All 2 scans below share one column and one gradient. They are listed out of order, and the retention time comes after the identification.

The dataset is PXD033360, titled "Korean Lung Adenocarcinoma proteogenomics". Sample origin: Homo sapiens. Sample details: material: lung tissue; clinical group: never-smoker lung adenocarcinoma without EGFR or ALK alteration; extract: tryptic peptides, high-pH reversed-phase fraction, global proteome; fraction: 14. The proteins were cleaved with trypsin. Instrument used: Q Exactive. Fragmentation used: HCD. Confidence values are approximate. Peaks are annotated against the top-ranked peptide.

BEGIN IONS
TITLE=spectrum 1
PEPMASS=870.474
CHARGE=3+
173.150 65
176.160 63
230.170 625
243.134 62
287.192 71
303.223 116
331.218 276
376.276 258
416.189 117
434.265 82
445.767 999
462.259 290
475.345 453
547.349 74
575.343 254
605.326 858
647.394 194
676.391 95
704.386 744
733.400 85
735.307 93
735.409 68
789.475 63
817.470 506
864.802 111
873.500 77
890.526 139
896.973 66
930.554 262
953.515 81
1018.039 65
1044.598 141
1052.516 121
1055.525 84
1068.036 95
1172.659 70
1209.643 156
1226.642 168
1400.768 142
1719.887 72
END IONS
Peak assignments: 376.28 y1, 475.35 y2, 647.39 y4, 890.53 y6, 445.77 y6^2, 1209.64 y9, 605.33 y9^2, 896.97 y14^2, 953.52 y15^2, 1018.04 y16^2, 331.22 b1, 462.26 b2, 575.34 b3, 704.39 b4, 817.47 b5, 930.55 b6, 1044.60 b7, 1172.66 b8, 1400.77 b10, 1719.89 b13, 1068.04 b17^2, 873.50 y6-NH3, 303.22 a1, 434.27 a2, 547.35 a3, 676.39 a4, 789.48 a5, 864.80 parent-NH3^3, 243.13 int LE, 416.19 int DSRG, 230.17 intact tag
Shortlist:
1. [+229.1629]-TMLELLNQLDGFDSRGDVK[+229.1629] | 99%
RT (min): 175.9

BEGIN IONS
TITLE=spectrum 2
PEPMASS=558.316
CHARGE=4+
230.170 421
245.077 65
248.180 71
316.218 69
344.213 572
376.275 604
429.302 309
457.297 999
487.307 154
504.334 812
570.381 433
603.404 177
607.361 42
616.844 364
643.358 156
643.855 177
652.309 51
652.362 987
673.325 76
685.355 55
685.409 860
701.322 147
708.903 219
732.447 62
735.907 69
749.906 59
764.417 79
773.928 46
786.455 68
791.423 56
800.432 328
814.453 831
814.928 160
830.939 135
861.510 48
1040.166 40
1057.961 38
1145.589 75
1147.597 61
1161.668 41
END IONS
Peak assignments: 376.28 y1, 504.33 y2, 603.40 y3, 732.45 y4, 616.84 y8^2, 652.36 y9^2, 708.90 y10^2, 830.94 y12^2, 344.21 b1, 457.30 b2, 570.38 b3, 685.41 b4, 814.45 b5, 749.91 b11^2, 487.31 y2-NH3, 643.36 y9-H2O^2, 764.42 y11-H2O^2, 316.22 a1, 429.30 a2, 786.46 a5, 245.08 int DE, 230.17 intact tag, 643.86 y9-H2O^2 isotope
Shortlist:
1. [+229.1629]-NLLDEIASREQEVQK[+229.1629] | 99%
RT (min): 154.4